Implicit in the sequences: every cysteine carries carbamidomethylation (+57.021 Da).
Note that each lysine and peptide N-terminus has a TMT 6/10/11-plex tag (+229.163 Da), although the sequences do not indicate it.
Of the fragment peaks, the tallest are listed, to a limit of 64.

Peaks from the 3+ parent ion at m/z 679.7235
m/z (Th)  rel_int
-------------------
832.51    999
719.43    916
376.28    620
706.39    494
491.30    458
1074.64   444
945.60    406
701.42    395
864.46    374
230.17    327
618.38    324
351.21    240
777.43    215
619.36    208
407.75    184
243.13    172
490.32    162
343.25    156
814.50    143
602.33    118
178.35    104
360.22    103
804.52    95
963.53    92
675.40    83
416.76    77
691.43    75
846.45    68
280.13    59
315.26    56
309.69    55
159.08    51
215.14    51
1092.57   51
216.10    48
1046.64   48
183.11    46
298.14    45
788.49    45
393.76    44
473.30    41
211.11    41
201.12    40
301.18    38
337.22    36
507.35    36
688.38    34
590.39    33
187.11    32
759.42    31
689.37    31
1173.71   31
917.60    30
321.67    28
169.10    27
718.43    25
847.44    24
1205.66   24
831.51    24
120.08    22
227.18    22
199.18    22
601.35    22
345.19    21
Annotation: 376.28 = y1, 491.30 = y2, 619.36 = y3, 706.39 = y4, 777.43 = y5, 864.46 = y6, 963.53 = y7, 1092.57 = y8, 1205.66 = y9, 343.25 = b1, 490.32 = b2, 618.38 = b3, 719.43 = b4, 832.51 = b5, 945.60 = b6, 1074.64 = b7, 1173.71 = b8, 602.33 = y3-17, 301.18 = y3-18^2+, 688.38 = y4-18, 689.37 = y4-17, 345.19 = y4-17^2+, 759.42 = y5-18, 846.45 = y6-18, 847.44 = y6-17, 601.35 = b3-17, 701.42 = b4-18, 814.50 = b5-18, 315.26 = a1, 590.39 = a3, 691.43 = a4, 804.52 = a5, 917.60 = a6, 1046.64 = a7, 159.08 = int. SA, 169.10 = int. VS-18, 187.11 = int. VS, 199.18 = int. LL-28, 215.14 = int. TL, 216.10 = int. SQ, 227.18 = int. LL, 243.13 = int. LE, 120.08 = imm. F, 230.17 = cleaved tag
Suggested sequence: IFQTLLEVSASQDK - secure, 99%
Modified residues: only the fixed ones
Theoretical neutral mass: 2036.1560 Da
Precursor error: -3.6 ppm
Cleavages seen: 13 of 13

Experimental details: The study's record names Homo sapiens and Mus musculus. Conditions of this sample: material: patient-derived xenograft tumor; clinical group: ER-positive breast cancer; fraction: 04. For digestion, trypsin was used. Recorded with HCD fragmentation (instrument: LTQ Orbitrap).